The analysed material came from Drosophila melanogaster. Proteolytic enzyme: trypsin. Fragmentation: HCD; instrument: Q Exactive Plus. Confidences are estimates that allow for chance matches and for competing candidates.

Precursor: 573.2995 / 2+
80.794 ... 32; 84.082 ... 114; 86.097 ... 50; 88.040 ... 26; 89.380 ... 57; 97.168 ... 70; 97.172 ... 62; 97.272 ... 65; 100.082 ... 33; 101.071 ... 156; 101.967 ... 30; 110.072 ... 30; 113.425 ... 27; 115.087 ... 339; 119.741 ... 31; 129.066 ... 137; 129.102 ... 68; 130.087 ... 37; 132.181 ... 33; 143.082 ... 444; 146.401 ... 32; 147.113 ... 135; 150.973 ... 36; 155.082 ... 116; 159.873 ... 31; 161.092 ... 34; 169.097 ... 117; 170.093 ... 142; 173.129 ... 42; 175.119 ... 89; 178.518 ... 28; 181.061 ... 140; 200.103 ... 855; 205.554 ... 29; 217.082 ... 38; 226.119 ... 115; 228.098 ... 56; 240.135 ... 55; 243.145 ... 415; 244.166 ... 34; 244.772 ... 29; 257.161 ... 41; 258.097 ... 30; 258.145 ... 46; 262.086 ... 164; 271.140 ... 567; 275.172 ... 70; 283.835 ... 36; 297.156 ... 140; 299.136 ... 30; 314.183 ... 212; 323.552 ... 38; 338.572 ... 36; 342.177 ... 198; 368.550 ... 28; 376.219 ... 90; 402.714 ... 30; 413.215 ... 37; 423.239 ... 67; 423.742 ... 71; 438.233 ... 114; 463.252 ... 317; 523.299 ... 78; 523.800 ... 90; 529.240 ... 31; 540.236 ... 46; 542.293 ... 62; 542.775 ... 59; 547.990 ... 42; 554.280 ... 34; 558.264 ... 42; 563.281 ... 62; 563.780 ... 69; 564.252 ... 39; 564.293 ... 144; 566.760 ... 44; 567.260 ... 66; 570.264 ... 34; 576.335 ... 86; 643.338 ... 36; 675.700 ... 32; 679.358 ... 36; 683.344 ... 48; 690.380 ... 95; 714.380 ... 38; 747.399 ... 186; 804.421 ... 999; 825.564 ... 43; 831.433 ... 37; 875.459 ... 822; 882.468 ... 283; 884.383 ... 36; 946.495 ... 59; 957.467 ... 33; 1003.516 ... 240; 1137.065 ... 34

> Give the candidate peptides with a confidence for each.
  AAGAAGGNISTQK	near certain

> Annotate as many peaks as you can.
y8 at 804.42, b3 at 200.10, y9 at 875.46, b4 at 271.14, b2 at 143.08, a4 at 243.15, a2 at 115.09, y4 at 463.25, y11 at 1003.52, a5 at 314.18, b5 at 342.18, y7 at 747.40, imm(Q) at 101.07, prec-H2O²⁺ at 564.29, internal-AG at 129.07, y1 at 147.11, imm(K-NH3) at 84.08, y9²⁺ at 438.23, y6 at 690.38, y3 at 376.22, y5 at 576.34, y2 at 275.17, y1-H2O at 129.10, y10 at 946.50, imm(L/I) at 86.10, b9 at 683.34, y2-NH3 at 258.15, y2-H2O at 257.16, y1-NH3 at 130.09, b8 at 570.26, y8²⁺ at 402.71

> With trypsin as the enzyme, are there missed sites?
No missed sites.

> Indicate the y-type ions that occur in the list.
y1, y2, y3, y4, y5, y6, y7, y8, y9, y10 and y11.

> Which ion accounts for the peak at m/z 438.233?
The peak at m/z 438.233 comes from y9²⁺, that is, the last 9 residues (AGGNISTQK), charge 2+.